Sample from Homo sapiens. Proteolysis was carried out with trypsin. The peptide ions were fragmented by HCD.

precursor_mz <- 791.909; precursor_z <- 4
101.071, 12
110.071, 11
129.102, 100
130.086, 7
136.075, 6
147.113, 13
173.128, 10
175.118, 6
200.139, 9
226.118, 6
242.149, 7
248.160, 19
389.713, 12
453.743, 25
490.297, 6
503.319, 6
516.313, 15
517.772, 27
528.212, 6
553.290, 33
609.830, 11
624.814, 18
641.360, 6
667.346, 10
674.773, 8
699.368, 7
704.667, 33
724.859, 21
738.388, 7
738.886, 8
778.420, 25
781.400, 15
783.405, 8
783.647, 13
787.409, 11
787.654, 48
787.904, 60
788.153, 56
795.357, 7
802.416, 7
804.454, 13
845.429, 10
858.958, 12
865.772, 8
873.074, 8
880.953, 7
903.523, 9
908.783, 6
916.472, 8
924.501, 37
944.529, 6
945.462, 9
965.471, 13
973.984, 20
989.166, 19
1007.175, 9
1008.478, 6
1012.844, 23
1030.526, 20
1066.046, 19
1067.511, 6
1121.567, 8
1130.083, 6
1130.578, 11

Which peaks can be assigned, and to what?
147.11 is y1 +K, 248.16 is y2 +T, 490.30 is y4 +NK, 804.45 is y7 +NSL, 903.52 is y8 +V, 516.31 is y9(2+) +K, 738.39 is y13(2+), 802.42 is y14(2+) +Q, 858.96 is y15(2+) +L, 916.47 is y16(2+) +D, 973.98 is y17(2+) +D, 1030.53 is y18(2+) +L, 1066.05 is y19(2+) +A, 1130.08 is y20(2+) +Q, 865.77 is y23(3+) +AHQ, 908.78 is y24(3+) +E, 989.17 is y26(3+) +LQ, 1012.84 is y27(3+) +A, 200.14 is b2 +KA, 641.36 is b6, 778.42 is b7 +H, 389.71 is b7(2+), 453.74 is b8(2+) +Q, 517.77 is b9(2+) +Q, 553.29 is b10(2+) +A, 609.83 is b11(2+) +L, 667.35 is b12(2+) +D, 724.86 is b13(2+) +D, 781.40 is b14(2+) +L, 845.43 is b15(2+) +Q, 880.95 is b16(2+) +A, 945.46 is b17(2+) +E, 1067.51 is b19(2+) +ED, 129.10 is y1-18, 130.09 is y1-17, 965.47 is y17-17(2+), 1121.57 is y20-17(2+), 787.41 is prec-18(4+), 787.65 is prec-17(4+), 242.15 is internal LQ, 101.07 is Imm-Q, 110.07 is Imm-H, 738.89 is y13(2+) isotope, 787.90 is prec-17(4+) isotope, 788.15 is prec-17(4+) 2nd isotope, 1130.58 is y20(2+) isotope

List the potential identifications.
KALQEAHQQALDDLQAEEDKVNSLNKTK (confidence 99%)

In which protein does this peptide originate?
Myosin-3 (MYH3, P11055), residues 998 to 1025.

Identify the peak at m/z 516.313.
m/z 516.313 represents y9(2+), namely the last 9 residues (KVNSLNKTK), charge 2+.

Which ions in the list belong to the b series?
b2, b6, b7, b8, b9, b10, b11, b12, b13, b14, b15, b16, b17 and b19.